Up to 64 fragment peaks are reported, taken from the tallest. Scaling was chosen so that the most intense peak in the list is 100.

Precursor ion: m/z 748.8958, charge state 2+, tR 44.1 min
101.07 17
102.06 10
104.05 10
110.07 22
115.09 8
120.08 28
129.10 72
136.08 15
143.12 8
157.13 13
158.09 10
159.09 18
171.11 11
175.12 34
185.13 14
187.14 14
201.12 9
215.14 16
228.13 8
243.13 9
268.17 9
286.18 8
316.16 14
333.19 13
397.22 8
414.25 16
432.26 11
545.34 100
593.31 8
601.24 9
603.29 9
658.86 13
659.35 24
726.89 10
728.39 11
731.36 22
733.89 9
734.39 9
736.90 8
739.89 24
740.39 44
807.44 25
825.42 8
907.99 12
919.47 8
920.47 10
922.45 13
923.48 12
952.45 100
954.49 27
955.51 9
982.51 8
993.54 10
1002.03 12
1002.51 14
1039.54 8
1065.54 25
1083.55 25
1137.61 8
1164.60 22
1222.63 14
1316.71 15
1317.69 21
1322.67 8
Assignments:
175.12,y1 +R
333.19,y3 +TG
432.26,y4 +V
545.34,y5 +L
807.44,y7 +FD
1083.55,y9 +EF
414.25,b4
952.45,b8
1065.54,b9 +L
1164.60,b10 +V
1322.67,b12 +TG
158.09,y1-NH3
316.16,y3-NH3
1222.63,y10-NH3
397.22,b4-NH3
739.89,prec-H2O^2
740.39,prec-NH3^2
143.12,GI-CO internal
171.11,GI internal
201.12,VT internal
102.06,imm(E)
120.08,imm(F)
Assignment: SGIREFFDLVTGR
Est. probability: 99%
PTMs: none
Theoretical neutral mass: 1495.7783 Da
Precursor error: -0.9 ppm
Backbone bonds with an ion: 6 of 12
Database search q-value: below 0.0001
Source protein: Aminotransferase (Amuc_1771, B2UMN3)
Protein positions: 19-31
Order not fixed by the main ion series: S1-R4, E5-F6, F7-D8, T11-G12

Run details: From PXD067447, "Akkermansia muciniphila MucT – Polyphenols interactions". The sample was taken from Akkermansia muciniphila ATCC BAA-835. The sample: strain: MucT (ATCC BAA-835); material: cells; medium: basal medium; treatment: vehicle control; time: 21 h. Proteins were cut into peptides with trypsin. Acquired on Orbitrap Exploris 480 with HCD.